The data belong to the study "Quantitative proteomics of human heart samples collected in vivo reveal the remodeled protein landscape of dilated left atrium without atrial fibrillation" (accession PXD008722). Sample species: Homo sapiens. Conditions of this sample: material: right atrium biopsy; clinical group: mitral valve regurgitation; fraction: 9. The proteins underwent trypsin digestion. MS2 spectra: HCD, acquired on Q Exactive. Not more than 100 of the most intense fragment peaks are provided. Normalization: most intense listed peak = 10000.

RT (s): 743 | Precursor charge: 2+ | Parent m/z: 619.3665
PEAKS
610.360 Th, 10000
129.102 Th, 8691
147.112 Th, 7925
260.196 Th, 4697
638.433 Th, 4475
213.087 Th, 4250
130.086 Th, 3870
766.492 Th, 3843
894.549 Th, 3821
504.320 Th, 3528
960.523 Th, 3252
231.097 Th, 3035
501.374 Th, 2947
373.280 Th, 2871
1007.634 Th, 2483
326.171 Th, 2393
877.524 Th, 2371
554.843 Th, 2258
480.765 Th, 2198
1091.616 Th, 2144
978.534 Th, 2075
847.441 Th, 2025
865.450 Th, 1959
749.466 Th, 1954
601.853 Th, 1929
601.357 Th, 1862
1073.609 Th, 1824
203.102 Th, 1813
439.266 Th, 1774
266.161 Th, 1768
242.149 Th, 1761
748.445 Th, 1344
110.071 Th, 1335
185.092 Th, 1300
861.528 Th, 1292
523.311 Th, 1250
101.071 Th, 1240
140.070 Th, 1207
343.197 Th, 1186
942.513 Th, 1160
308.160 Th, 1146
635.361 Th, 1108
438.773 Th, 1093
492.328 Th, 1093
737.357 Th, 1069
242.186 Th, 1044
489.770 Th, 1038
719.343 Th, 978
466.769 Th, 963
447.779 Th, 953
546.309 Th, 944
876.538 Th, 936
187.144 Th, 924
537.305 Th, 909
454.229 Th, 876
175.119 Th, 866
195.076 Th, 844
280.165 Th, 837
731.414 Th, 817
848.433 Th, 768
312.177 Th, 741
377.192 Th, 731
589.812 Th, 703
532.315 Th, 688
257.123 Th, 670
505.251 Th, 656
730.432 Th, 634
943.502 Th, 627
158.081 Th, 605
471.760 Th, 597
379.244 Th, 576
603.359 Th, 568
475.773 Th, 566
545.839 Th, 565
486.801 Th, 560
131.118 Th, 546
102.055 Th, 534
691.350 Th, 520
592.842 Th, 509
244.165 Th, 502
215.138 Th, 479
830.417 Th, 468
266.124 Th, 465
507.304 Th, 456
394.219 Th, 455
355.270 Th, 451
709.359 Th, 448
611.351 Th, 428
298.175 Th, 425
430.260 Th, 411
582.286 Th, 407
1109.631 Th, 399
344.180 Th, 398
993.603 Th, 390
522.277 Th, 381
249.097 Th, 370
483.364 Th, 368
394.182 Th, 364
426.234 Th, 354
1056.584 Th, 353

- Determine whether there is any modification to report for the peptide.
  No, none.

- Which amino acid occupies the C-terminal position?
  Residue: lysine (K).

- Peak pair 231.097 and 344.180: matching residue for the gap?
  The gap comes to 113.083. The residue that fits is leucine or isoleucine (L/I), residue mass 113.084.

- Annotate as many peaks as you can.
  * 147.112 = y1
* 260.196 = y2
* 373.280 = y3
* 501.374 = y4
* 638.433 = y5
* 766.492 = y6
* 894.549 = y7
* 447.779 = y7 2+
* 1007.634 = y8
* 504.320 = y8 2+
* 554.843 = y9 2+
* 231.097 = b2
* 344.180 = b3
* 737.357 = b6
* 865.450 = b7
* 978.534 = b8
* 489.770 = b8 2+
* 1091.616 = b9
* 546.309 = b9 2+
* 129.102 = y1-H2O
* 130.086 = y1-NH3
* 242.186 = y2-H2O
* 355.270 = y3-H2O
* 483.364 = y4-H2O
* 749.466 = y6-NH3
* 877.524 = y7-NH3
* 439.266 = y7-NH3 2+
* 545.839 = y9-H2O 2+
* 213.087 = b2-H2O
* 326.171 = b3-H2O
* 454.229 = b4-H2O
* 582.286 = b5-H2O
* 719.343 = b6-H2O
* 847.441 = b7-H2O
* 960.523 = b8-H2O
* 480.765 = b8-H2O 2+
* 1073.609 = b9-H2O
* 537.305 = b9-H2O 2+
* 102.055 = a1
* 203.102 = a2
* 709.359 = a6
* 610.360 = precursor-H2O 2+
* 187.144 = internal-TL-CO
* 215.138 = internal-TL
* 242.149 = internal-LQ
* 257.123 = internal-QQ
* 266.124 = internal-QH
* 266.161 = internal-HK
* 343.197 = internal-TLQ
* 379.244 = internal-HKL
* 394.182 = internal-QQH
* 394.219 = internal-QHK
* 492.328 = internal-HKLL
* 507.304 = internal-QHKL
* 522.277 = internal-QQHK
* 101.071 = imm. Q
* 110.071 = imm. H

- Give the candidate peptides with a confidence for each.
  ETLQQHKLLK
Reliability: almost certain, 99%

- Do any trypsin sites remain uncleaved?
  1 missed: after K7.

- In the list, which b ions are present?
  b2, b3, b6, b7, b8 and b9.

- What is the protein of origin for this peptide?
  Putative endoplasmin-like protein (HSP90B2P, Q58FF3), residues 106 to 115; the same sequence is also encoded elsewhere (other genes: 1).